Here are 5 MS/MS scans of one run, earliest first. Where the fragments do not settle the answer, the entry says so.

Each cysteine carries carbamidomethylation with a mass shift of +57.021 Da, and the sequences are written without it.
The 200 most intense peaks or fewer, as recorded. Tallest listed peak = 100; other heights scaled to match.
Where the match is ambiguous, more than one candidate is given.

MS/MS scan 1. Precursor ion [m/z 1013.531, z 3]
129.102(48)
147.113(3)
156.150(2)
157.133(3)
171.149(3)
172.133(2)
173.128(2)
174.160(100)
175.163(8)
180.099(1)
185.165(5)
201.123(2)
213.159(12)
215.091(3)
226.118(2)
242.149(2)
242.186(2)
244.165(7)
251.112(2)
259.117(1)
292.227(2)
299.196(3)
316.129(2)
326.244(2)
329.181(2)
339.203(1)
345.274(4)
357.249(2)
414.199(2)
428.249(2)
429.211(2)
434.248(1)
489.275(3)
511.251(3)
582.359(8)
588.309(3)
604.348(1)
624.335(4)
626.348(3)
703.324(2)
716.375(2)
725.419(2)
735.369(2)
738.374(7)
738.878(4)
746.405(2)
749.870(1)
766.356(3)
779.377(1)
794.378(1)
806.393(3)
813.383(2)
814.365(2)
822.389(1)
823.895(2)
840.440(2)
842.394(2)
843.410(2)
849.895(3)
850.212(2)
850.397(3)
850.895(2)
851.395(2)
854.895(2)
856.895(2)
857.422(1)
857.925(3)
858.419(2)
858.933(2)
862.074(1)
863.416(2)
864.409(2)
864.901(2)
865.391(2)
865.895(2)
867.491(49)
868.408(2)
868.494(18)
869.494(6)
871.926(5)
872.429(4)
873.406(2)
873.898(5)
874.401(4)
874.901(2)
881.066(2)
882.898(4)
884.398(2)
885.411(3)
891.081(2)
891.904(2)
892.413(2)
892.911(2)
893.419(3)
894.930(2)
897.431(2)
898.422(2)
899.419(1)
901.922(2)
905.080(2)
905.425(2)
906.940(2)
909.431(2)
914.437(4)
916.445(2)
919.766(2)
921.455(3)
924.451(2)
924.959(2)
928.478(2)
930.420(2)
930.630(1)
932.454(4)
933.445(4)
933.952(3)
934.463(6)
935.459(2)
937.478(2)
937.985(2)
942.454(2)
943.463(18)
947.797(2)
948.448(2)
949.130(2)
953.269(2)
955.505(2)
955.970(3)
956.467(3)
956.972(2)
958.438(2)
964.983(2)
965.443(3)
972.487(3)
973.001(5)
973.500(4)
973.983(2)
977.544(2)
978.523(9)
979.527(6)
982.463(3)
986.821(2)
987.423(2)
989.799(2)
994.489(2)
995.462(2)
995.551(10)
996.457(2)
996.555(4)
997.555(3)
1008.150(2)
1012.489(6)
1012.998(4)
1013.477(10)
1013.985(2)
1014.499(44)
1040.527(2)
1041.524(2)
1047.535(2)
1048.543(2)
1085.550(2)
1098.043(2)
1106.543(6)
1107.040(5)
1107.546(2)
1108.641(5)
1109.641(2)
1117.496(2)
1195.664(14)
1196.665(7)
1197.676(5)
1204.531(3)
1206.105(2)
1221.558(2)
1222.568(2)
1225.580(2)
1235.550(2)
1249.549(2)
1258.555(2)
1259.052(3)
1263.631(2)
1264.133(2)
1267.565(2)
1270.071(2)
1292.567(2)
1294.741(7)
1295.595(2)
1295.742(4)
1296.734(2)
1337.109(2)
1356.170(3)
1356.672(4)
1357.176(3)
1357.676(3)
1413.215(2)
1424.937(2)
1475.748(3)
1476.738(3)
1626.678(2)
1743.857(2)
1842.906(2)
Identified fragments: y1 +K (147.113); y2 +P (244.165); y3 +L (357.249); y5 +PQ (582.359); y8 +PTS (867.491); y8(2+) (434.248); y9 +Q (995.551); y10 +I (1108.641); y11 +S (1195.664); y12 +V (1294.741); y18(2+) (955.505); y23(2+) (1206.105); y24(2+) +D (1263.631); y26(2+) +GQ (1356.170); b2 +VL (213.159); b3 +L (326.244); b6 +GQD (626.348); b7 +V (725.419); b8 +D (840.440); b10 +AE (1040.527); b16(2+) (822.389); b17(2+) +V (871.926); b18(2+) +V (921.455); b19(2+) +S (964.983); b21(2+) +IQ (1085.550); y1-H2O (129.102); y9-H2O (977.544); y9-NH3 (978.523); y9-H2O(2+) (489.275); b16-H2O(2+) (813.383); b17-NH3(2+) (863.416); b19-H2O(2+) (955.970); a2 (185.165); int. SIQ (329.181); int. IQP (339.203); int. LGQD (414.199); int. VSIQ (428.249); int. PTSPQ (511.251); int. PTSPQL (624.335); y8 isotope (868.494); y8 2nd isotope (869.494); b17(2+) isotope (872.429); b19-H2O(2+) isotope (956.467); b19-H2O(2+) 2nd isotope (956.972); y9-NH3 isotope (979.527); y9 isotope (996.555); y9 2nd isotope (997.555); b10 isotope (1041.524); y10 isotope (1109.641); y11 isotope (1196.665); y11 2nd isotope (1197.676); y24(2+) isotope (1264.133); y12 isotope (1295.742); y26(2+) isotope (1356.672); y26(2+) 2nd isotope (1357.176); y26(2+) 3rd isotope (1357.676)
Hits: {"VLLGQDVDAESKDESGVVSIQPTSPQLPK as its M+2 isotope": "99%"}
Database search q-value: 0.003
From protein: Protein GVP36 (CAALFM_C111120CA, Q59WJ7)
Protein positions: 146-174
Observed mass: 3037.571 Da (M+2 peak)

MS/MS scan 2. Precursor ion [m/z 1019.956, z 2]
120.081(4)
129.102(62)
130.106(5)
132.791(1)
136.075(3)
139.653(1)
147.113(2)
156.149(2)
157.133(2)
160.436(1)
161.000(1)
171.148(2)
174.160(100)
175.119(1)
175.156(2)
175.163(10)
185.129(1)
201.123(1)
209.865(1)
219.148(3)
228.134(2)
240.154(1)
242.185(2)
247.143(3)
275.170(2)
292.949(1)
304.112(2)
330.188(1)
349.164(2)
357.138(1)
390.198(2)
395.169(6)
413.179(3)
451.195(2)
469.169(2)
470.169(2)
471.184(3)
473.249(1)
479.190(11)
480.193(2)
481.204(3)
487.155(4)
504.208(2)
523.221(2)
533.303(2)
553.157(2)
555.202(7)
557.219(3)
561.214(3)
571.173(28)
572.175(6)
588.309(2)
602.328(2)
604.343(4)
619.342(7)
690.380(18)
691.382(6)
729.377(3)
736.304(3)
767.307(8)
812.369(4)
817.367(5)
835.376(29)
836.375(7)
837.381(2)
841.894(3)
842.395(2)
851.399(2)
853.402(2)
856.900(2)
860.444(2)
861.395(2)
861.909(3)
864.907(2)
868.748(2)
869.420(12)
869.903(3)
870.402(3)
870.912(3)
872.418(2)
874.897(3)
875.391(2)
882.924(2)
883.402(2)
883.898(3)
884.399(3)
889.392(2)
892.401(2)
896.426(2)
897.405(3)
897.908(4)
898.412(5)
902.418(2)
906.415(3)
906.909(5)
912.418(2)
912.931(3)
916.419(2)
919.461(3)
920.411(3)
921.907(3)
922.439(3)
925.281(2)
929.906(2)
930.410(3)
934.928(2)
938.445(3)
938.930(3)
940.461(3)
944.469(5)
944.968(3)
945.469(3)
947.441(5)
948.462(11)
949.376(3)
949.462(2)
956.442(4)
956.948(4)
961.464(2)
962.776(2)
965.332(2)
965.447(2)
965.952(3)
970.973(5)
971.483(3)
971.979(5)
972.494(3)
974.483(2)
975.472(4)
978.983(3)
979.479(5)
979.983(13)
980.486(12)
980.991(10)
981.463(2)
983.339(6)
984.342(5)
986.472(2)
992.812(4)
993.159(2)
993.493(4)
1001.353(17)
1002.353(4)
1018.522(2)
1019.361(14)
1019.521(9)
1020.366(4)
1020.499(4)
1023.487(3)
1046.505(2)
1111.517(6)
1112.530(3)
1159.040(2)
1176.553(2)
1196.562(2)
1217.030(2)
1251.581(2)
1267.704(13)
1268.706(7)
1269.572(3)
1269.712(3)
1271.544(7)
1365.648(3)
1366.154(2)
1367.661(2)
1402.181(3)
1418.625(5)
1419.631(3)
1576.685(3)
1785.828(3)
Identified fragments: y1 +K (147.113); y3 +GA (275.170); y4 +N(+0.98) (390.198); y9 (835.376); y10 +L (948.462); y11 +Y (1111.517); y12 +C (1271.544); y13 +F (1418.625); y15 +SA (1576.685); b2 +FV (247.143); y1-H2O (129.102); y2-NH3 (201.123); y9-H2O (817.367); a2 (219.148); Imm-F (120.081); Imm-Y (136.075); y1-H2O isotope (130.106); y9 isotope (836.375); y9 2nd isotope (837.381); y10 isotope (949.462); y11 isotope (1112.530); y13 isotope (1419.631)
Hits: {"FVSESAFCYLPSSSSN(+0.98)GAK": "80%"}
Observed mass: 2037.897 Da

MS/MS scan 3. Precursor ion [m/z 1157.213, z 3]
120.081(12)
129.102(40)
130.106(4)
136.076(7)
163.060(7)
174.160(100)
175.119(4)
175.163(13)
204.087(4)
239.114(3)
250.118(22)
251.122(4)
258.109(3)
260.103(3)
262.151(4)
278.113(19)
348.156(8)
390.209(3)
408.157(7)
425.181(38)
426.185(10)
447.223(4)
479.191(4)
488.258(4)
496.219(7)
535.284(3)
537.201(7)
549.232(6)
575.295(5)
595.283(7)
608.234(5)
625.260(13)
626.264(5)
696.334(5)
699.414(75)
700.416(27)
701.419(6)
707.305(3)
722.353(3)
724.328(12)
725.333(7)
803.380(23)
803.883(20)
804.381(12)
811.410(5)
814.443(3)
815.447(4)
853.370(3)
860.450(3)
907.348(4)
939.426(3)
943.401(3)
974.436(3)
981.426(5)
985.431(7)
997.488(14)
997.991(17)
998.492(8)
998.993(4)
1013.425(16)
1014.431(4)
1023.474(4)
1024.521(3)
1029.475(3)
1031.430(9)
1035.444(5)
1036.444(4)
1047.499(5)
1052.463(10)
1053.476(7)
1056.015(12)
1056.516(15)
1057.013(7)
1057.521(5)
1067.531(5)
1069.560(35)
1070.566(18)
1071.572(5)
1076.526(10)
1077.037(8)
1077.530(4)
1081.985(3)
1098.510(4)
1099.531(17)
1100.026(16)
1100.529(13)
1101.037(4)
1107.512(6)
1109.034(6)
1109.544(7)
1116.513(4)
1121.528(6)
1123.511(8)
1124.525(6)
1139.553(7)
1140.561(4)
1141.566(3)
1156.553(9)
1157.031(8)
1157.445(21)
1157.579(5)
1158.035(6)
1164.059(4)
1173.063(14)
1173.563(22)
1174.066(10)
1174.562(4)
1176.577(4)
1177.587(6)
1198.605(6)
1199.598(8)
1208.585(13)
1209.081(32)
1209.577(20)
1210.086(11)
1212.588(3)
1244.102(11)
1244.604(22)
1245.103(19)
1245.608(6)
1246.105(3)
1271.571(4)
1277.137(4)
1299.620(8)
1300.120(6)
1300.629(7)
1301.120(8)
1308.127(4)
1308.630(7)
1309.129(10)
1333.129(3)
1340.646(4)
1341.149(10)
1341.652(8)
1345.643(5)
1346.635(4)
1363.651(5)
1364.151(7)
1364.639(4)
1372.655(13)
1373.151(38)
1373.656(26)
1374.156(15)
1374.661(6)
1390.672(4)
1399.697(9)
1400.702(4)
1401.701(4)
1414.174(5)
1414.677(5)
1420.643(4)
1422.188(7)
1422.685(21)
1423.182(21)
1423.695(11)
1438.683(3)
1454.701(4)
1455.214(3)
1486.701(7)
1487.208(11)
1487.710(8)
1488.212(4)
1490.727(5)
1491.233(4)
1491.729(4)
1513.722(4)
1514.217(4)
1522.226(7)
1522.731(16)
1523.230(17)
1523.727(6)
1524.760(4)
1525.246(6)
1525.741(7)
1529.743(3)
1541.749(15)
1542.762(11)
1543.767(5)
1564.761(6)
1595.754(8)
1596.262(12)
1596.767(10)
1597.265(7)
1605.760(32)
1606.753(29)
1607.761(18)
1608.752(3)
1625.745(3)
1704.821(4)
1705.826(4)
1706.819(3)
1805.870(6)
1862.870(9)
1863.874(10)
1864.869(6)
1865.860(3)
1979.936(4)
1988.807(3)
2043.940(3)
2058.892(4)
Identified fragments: y1 +R (175.119); y2 +S (262.151); y3 +Q (390.209); y6 +PVL (699.414); y7 +D (814.443); y10 +PSA (1069.560); y10(2+) (535.284); y11 +E (1198.605); y12 +M(+15.99) (1345.643); y14 +PY (1605.760); y14(2+) (803.380); y15 +V (1704.821); y16 +T (1805.870); y19(2+) +PAH (1056.015); y20(2+) +S (1099.531); y21(2+) +F (1173.063); y22(2+) +A (1208.585); y23(2+) +A (1244.102); y24(2+) +Q (1308.127); y25(2+) +E (1372.655); y26(2+) +V (1422.188); y27(2+) +E (1486.701); y28(2+) +A (1522.226); y29(2+) +F (1595.754); b2 +NY (278.113); b3 +F (425.181); b4 +A (496.219); b5 +E (625.260); b6 +V (724.328); b7 +E (853.370); b8 +Q (981.426); b9 +A (1052.463); b10 +A (1123.511); b17 (1862.870); y14-CH4SO (1541.749); y19-NH3(2+) (1047.499); y20-CH4SO(2+) (1067.531); y21-H2O(2+) (1164.059); y22-CH4SO(2+) (1176.577); y24-NH3(2+) (1299.620); y25-CH4SO(2+) (1340.646); y25-H2O(2+) (1363.651); y27-CH4SO(2+) (1454.701); y28-NH3(2+) (1513.722); b2-H2O (260.103); b3-NH3 (408.157); b4-NH3 (479.191); b5-NH3 (608.234); b6-NH3 (707.305); b9-NH3 (1035.444); a2 (250.118); a6 (696.334); int. HT (239.114); int. EQ (258.109); int. FAE (348.156); int. FAEV (447.223); int. PYM(+15.99)E (537.201); Imm-F (120.081); Imm-Y (136.076); a2 isotope (251.122); b3 isotope (426.185); b5 isotope (626.264); y6 isotope (700.416); y6 2nd isotope (701.419); b6 isotope (725.333); y14(2+) isotope (803.883); y14(2+) 2nd isotope (804.381); y7 isotope (815.447); b9-NH3 isotope (1036.444); y19(2+) isotope (1056.516); y19(2+) 2nd isotope (1057.013); y19(2+) 3rd isotope (1057.521); y10 isotope (1070.566); y10 2nd isotope (1071.572); y20(2+) isotope (1100.026); y20(2+) 2nd isotope (1100.529); y20(2+) 3rd isotope (1101.037); y21(2+) isotope (1173.563); y21(2+) 2nd isotope (1174.066); y21(2+) 3rd isotope (1174.562); y11 isotope (1199.598); y22(2+) isotope (1209.081); y22(2+) 2nd isotope (1209.577); y22(2+) 3rd isotope (1210.086); y23(2+) isotope (1244.604); y23(2+) 2nd isotope (1245.103); y23(2+) 3rd isotope (1245.608); y24-NH3(2+) isotope (1300.120); y24-NH3(2+) 2nd isotope (1300.629); y24-NH3(2+) 3rd isotope (1301.120); y24(2+) isotope (1308.630); y24(2+) 2nd isotope (1309.129); y25-CH4SO(2+) isotope (1341.149); y25-CH4SO(2+) 2nd isotope (1341.652); y12 isotope (1346.635); y25-H2O(2+) isotope (1364.151); y25(2+) isotope (1373.151); y25(2+) 2nd isotope (1373.656); y25(2+) 3rd isotope (1374.156); y26(2+) isotope (1422.685); y26(2+) 2nd isotope (1423.182); y26(2+) 3rd isotope (1423.695); y27-CH4SO(2+) isotope (1455.214); y27(2+) isotope (1487.208); y27(2+) 2nd isotope (1487.710); y27(2+) 3rd isotope (1488.212); y28-NH3(2+) isotope (1514.217); y28(2+) isotope (1522.731); y28(2+) 2nd isotope (1523.230); y28(2+) 3rd isotope (1523.727); y14-CH4SO isotope (1542.762); y14-CH4SO 2nd isotope (1543.767); y29(2+) isotope (1596.262); y29(2+) 2nd isotope (1596.767); y29(2+) 3rd isotope (1597.265); y14 isotope (1606.753); y14 2nd isotope (1607.761); y14 3rd isotope (1608.752); y15 isotope (1705.826); y15 2nd isotope (1706.819); b17 isotope (1863.874); b17 2nd isotope (1864.869); b17 3rd isotope (1865.860)
Hits: {"NYFAEVEQAAFSPAHTVPYM(+15.99)EPSADPVLQSR as its M+2 isotope": "99%"}
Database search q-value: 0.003
From protein: Peroxisomal catalase (CAT1, O13289)
Protein positions: 302-332
Observed mass: 3468.617 Da (M+2 peak)

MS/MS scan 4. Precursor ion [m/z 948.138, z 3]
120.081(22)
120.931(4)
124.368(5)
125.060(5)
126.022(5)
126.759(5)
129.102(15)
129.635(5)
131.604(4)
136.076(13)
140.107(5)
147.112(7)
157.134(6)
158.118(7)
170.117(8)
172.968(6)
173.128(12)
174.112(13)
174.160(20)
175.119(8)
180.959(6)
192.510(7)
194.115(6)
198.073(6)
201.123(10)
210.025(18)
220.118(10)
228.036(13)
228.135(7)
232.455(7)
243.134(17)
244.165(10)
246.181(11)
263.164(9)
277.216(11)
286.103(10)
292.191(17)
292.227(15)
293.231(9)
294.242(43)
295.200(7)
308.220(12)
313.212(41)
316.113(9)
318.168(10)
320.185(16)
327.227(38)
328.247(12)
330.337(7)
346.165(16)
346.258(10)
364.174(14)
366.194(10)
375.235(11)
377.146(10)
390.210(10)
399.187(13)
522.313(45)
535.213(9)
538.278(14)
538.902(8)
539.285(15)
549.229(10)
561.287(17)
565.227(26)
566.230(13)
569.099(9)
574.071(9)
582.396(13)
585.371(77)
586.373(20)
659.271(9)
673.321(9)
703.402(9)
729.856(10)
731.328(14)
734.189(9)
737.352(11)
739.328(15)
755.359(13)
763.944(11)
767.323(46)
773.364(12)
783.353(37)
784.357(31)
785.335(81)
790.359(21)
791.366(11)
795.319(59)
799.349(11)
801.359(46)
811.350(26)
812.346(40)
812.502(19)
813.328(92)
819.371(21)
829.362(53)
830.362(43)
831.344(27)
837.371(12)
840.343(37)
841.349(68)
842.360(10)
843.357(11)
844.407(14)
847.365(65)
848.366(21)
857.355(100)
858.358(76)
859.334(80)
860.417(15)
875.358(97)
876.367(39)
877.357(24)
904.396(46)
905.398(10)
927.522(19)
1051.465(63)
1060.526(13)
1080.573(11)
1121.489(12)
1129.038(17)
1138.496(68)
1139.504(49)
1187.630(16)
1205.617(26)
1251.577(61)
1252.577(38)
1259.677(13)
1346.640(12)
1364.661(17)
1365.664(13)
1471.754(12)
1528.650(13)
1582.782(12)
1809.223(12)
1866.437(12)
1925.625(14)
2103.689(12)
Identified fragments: y1 +K (147.112); y2 +V (246.181); y5 +DAE (561.287); y7 +ND (790.359); y8 +N (904.396); y9 +F (1051.465); y10 +S (1138.496); y11 +L (1251.577); y12 +I (1364.661); b2 +IE (243.134); b7 (860.417); b9 +TV (1060.526); y1-H2O (129.102); y12-H2O (1346.640); Imm-F (120.081); y7 isotope (791.366); y8 isotope (905.398); y10 isotope (1139.504); y11 isotope (1252.577); y12 isotope (1365.664)
Hits: {"IEFNDLQTVTDSLILSFNNDDAEVK as its M+2 isotope": "99%"}
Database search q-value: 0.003
From protein: Cell surface GPI-anchored protein ECM33 (ECM331, Q5AGC4)
Protein positions: 176-200
Observed mass: 2841.392 Da (M+2 peak)

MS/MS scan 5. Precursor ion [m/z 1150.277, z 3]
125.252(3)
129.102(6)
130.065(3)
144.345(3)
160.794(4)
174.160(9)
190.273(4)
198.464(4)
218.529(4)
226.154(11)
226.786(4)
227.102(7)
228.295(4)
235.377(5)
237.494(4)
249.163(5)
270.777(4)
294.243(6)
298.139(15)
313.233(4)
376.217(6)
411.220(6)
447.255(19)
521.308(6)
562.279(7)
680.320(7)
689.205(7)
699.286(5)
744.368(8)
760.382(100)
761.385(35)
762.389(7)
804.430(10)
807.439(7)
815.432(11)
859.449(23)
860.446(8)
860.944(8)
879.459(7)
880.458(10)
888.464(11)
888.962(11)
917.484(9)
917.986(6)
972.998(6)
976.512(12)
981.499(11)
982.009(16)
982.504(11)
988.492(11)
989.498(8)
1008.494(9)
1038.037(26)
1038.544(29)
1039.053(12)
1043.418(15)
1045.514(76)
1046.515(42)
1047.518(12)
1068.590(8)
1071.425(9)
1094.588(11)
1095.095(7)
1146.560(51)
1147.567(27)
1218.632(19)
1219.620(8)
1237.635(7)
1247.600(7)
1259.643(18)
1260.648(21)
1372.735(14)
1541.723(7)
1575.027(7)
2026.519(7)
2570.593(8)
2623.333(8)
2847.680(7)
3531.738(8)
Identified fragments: y3 +QTK (376.217); y4 +A (447.255); y5 +D (562.279); y7 +PT (760.382); y8 +V (859.449); y9 +E (988.492); y10 +G (1045.514); y11 +T (1146.560); y12 +L (1259.643); y13 +L (1372.735); b9 (879.459); b10 +E (1008.494); b12 +PL (1218.632); b17(2+) (888.464); b18(2+) +W (981.499); b19(2+) +L (1038.037); b20(2+) +L (1094.588); y1-H2O (129.102); b5-H2O (521.308); int. PK (226.154); int. EP (227.102); int. PEA (298.139); int. LPEA (411.220); int. PEALFW (744.368); y7 isotope (761.385); y7 2nd isotope (762.389); y8 isotope (860.446); b9 isotope (880.458); b17(2+) isotope (888.962); b18(2+) isotope (982.009); b18(2+) 2nd isotope (982.504); y9 isotope (989.498); b19(2+) isotope (1038.544); b19(2+) 2nd isotope (1039.053); y10 isotope (1046.515); y10 2nd isotope (1047.518); b20(2+) isotope (1095.095); y11 isotope (1147.567); y12 isotope (1260.648)
Hits: {"ELPKAPGGEEPLPEALFWLLLTGEVPTDAQTK as its M+2 isotope": "90%"}
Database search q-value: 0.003
From protein: Citrate synthase (CIT1, A0A1D8PSH3)
Protein positions: 103-134
Observed mass: 3447.809 Da (M+2 peak)

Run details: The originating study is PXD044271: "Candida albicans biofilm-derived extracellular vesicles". Source organism: Candida albicans. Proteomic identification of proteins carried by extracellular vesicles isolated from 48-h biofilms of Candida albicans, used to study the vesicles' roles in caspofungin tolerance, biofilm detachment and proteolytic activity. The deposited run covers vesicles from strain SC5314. Experimental condition: strain: SC5314; material: biofilm-derived extracellular vesicles; medium: RPMI 1640 with HEPES; time: 48 h biofilm growth. For digestion, trypsin was used. Measurements were performed with Q Exactive HF as the instrument.